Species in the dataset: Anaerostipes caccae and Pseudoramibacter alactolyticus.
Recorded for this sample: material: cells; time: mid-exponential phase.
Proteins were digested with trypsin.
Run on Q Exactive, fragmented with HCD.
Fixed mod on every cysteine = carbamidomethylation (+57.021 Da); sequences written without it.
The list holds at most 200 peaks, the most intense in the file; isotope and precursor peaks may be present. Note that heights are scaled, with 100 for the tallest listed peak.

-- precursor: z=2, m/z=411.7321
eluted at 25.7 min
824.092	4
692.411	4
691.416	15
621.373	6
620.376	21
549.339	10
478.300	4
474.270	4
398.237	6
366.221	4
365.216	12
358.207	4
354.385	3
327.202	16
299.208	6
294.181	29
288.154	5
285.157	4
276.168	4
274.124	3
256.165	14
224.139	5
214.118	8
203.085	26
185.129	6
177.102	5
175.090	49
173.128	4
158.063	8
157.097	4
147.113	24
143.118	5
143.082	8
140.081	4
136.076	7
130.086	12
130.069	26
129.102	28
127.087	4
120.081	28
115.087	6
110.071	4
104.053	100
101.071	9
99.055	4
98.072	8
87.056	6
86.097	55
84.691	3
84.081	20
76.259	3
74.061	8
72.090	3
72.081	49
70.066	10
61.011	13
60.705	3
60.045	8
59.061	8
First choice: MAAALAFK
Probability: 0.99
Lower-ranked matches: none close
Molecular formula: C38H63N9O9S; Precursor mass error: +3.3 ppm; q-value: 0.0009; Protein: Elongation factor G (fusA, E6MJ20); Precursor neutral mass: 821.450 Da; Residues the ladder does not order: none
Matched peaks:
147.113,y1 +K
294.181,y2 +F
365.216,y3 +A
478.300,y4 +L
549.339,y5 +A
620.376,y6 +A
691.416,y7 +A
203.085,b2 +MA
274.124,b3 +A
129.102,y1-H2O
130.086,y1-NH3
276.168,y2-H2O
175.090,a2
115.087,internal AA-CO
143.082,internal AA
185.129,internal AL
214.118,internal AAA
256.165,internal AAL
327.202,internal AAAL
84.081,immonium K-NH3
86.097,immonium L/I
104.053,immonium M
120.081,immonium F
366.221,y3 isotope